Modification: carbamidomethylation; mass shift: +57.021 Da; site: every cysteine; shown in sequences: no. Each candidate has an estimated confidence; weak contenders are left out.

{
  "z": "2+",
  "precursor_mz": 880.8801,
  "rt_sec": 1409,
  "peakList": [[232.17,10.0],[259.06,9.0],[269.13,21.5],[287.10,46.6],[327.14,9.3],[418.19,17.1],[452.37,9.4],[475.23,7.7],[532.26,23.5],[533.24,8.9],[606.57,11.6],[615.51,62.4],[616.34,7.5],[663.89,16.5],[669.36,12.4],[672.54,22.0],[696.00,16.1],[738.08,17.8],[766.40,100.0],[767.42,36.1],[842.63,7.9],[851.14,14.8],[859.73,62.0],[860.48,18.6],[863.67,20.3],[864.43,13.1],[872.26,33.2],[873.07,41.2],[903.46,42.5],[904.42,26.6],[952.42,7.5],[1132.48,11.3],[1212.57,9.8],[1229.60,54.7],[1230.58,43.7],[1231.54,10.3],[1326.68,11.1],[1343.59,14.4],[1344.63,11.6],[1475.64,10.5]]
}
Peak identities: 232.17 y2, 259.06 a3, 269.13 b3-H2O, 287.10 b3, 418.19 b4 or y4, 452.37 y9^2+, 475.23 y5, 532.26 b5 or y6, 615.51 y12^2+ or b11^2+, 669.36 y7, 672.54 y13^2+ or b13^2+, 738.08 y14^2+, 766.40 y8, 767.42 y8 M+1, 872.26 p-H2O^2+, 903.46 y9, 904.42 y9 M+1, 1132.48 y11, 1212.57 y12-NH3 or b11-NH3, 1229.60 y12, 1230.58 y12 M+1, 1326.68 y13-NH3 or b13-NH3, 1343.59 y13 or b13
Rank 1: (+43.01)-GSVMNPNDHPHGGGEGR (medium)

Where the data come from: Recorded for this sample: organism: enrichment culture (Acetobacterium wieringae and Comamonas sp.); material: cells; medium: H2/bicarbonate minimal medium; treatment: isoprene; time: 10 days. Digestion: trypsin. How were the spectra acquired? On Orbitrap Fusion Lumos, using HCD. Fragment m/z values are accurate only to about 0.5.